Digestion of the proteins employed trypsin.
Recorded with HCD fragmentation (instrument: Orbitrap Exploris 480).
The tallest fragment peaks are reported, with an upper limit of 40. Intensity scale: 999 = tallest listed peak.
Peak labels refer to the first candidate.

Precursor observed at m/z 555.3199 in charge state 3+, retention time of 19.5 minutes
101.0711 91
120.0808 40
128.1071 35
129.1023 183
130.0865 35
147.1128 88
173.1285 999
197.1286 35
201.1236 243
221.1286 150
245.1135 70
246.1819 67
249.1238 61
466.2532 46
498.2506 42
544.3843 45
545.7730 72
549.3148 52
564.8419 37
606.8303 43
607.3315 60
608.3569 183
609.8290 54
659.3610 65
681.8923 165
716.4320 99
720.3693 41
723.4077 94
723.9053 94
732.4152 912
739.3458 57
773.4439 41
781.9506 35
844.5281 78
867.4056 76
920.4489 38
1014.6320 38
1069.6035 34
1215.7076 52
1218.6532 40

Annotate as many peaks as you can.
147.1128 -> y1 +K, 246.1819 -> y2 +V, 544.3843 -> y5 +GKL, 716.4320 -> y7 +GD, 844.5281 -> y8 +K, 1014.6320 -> y10 +GL, 564.8419 -> y11^2 +N, 1215.7076 -> y12 +S, 608.3569 -> y12^2, 681.8923 -> y13^2 +F, 732.4152 -> y14^2 +T, 781.9506 -> y15^2 +V, 201.1236 -> b2 +TV, 129.1023 -> y1-H2O, 130.0865 -> y1-NH3, 723.4077 -> y14-H2O^2, 723.9053 -> y14-NH3^2, 773.4439 -> y15-NH3^2, 466.2532 -> b9-NH3^2, 173.1285 -> a2, 549.3148 -> precursor-H2O^3, 221.1286 -> int. TF-CO, 249.1238 -> int. TF, 120.0808 -> imm(F)

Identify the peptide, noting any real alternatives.
  TVTFSNGLKGDGKLVK, probability 99%

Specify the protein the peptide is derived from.
Outer membrane autotransporter barrel domain protein (Amuc_1283, B2URM3), residues 773 to 788.

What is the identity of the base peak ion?
m/z 173.1285 corresponds to a2, i.e. the first 2 residues (TV), charge 1+, minus CO.

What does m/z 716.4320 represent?
The peak at m/z 716.4320 is y7: the last 7 residues (GDGKLVK), charge 1+.